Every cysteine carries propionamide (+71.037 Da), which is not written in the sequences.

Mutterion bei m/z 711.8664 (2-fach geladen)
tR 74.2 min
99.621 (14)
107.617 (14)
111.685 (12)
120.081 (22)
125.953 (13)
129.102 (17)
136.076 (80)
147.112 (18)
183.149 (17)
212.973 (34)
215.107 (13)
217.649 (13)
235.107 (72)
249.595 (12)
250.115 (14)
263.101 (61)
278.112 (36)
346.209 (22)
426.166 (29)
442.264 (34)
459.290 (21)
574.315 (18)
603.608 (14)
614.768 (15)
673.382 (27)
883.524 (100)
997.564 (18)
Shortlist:
1) DFYNPIVDIAQK, 99%
Chemical formula: C66H99N15O20
Theoretical neutral mass: 1421.7191 Da
Error: -0.6 ppm
Intensity explained: 78%
Bond coverage: 8 of 11
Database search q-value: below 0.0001
From protein: Claudin (CLDN8, A4IFM4)
Location: 147-158
Peak annotations: {"y1": 147.112, "y3": 346.209, "y4": 459.290, "y5": 574.315, "y6": 673.382, "y8": 883.524, "y8 2+": 442.264, "y9": 997.564, "b2": 263.101, "b3": 426.166, "y1-H2O": 129.102, "a2": 235.107, "internal YN-CO": 250.115, "internal YN": 278.112, "imm F": 120.081, "imm Y": 136.076}

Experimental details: The sample was sourced from Bos taurus. The sample: strain: German Holstein; material: kidney cortex and medulla; medium: total mixed ration, 15% crude protein. Protease used: trypsin. Analysis was carried out on Q Exactive HF.